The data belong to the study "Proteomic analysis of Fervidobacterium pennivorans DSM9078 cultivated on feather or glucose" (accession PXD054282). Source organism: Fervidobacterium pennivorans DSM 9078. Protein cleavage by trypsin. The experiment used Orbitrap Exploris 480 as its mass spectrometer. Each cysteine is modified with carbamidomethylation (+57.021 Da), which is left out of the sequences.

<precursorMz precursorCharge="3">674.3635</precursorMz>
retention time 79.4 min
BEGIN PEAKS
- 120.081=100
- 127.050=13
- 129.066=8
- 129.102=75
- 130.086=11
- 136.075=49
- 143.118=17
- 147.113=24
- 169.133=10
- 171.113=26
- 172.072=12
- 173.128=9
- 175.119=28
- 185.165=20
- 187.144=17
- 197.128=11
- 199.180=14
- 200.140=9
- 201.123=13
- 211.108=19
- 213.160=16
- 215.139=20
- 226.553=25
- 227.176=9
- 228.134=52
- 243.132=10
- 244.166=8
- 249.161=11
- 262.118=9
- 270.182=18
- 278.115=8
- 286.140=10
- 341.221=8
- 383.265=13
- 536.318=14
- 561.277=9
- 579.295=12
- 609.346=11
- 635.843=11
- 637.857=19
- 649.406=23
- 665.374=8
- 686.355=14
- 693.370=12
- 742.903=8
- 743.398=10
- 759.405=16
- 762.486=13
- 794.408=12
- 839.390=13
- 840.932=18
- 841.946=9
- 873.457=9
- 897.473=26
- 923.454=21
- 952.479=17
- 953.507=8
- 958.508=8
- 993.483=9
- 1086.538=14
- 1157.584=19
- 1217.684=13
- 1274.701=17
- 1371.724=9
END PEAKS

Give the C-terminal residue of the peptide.
R, arginine.

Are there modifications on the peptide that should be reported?
No, none to report.

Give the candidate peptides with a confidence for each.
VQLYNEGPDDKIITFLR
Est. probability: 99%

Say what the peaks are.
{"imm F": 120.08, "imm Y": 136.08, "y1+": 175.12, "int IT-CO": 187.14, "int IT-H2O": 197.13, "int II-CO": 199.18, "a2+": 200.14, "b2-NH3+": 211.11, "int IT": 215.14, "int II": 227.18, "b2+": 228.13, "int YN": 278.12, "b3+": 341.22, "y4+": 536.32, "y10++": 609.35, "y11++": 637.86, "y5+": 649.41, "y12-H2O++": 693.37, "y13++": 759.41, "y6+": 762.49, "y14++": 840.93, "y15++": 897.47, "y10+": 1217.68, "y11+": 1274.70}

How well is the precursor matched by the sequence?
Referenced to the computed m/z of 674.3616, the error is +2.8 ppm.

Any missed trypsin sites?
Count: 1. Location: after K11.

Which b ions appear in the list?
b2 and b3.

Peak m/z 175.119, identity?
The identity of the m/z 175.119 peak is y1+: the last residue (R), charge 1+.